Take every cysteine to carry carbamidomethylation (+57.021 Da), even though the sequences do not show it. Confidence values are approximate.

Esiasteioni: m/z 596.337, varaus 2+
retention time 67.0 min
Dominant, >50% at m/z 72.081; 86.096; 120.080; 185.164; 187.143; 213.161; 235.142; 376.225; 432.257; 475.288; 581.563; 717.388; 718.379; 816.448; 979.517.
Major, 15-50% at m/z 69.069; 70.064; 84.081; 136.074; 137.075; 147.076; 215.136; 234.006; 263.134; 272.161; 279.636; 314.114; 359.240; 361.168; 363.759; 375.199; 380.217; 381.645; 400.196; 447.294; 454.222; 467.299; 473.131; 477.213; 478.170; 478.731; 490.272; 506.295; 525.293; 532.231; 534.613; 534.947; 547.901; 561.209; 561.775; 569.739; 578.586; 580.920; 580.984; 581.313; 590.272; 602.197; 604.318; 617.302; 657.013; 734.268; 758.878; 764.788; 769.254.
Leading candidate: LVYVGLDGSLR
Confidence in the match: fairly high
Modified residues: none
Calculated mass: 1190.6659 Da
Cleavages seen: 4 of 10
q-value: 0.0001
Protein: Glucoamylase (amy5, I3R5J7)
Protein positions: 36-46
Protein's organism: Haloferax mediterranei
Marked peaks: Imm-V (72.081), Imm-L/I (86.096), Imm-Y (136.074), a2 (185.164), b2 (213.161), b3 (376.225), y4 (432.257), a4 (447.294), b4 (475.288), y9²⁺ (490.272), y7 (717.388), y8 (816.448), y9 (979.517)

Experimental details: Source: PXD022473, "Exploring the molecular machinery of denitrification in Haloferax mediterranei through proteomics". The sample is from Haloferax mediterranei ATCC 33500. Sample details: strain: R-4 (ATCC 33500); material: membrane fraction (detergent micelles); genotype: wild type; treatment: anaerobic with 50 mM nitrate (denitrifying); time: 6 days anaerobic incubation; medium: 20% salt water with 0.5% yeast extract; extract: Triton X-100 solubilised membrane proteins; method: reversed-phase peptide LC, positive ESI QTOF, Auto MS/MS. The proteins had been digested by trypsin. Spectra were acquired by CID fragmentation.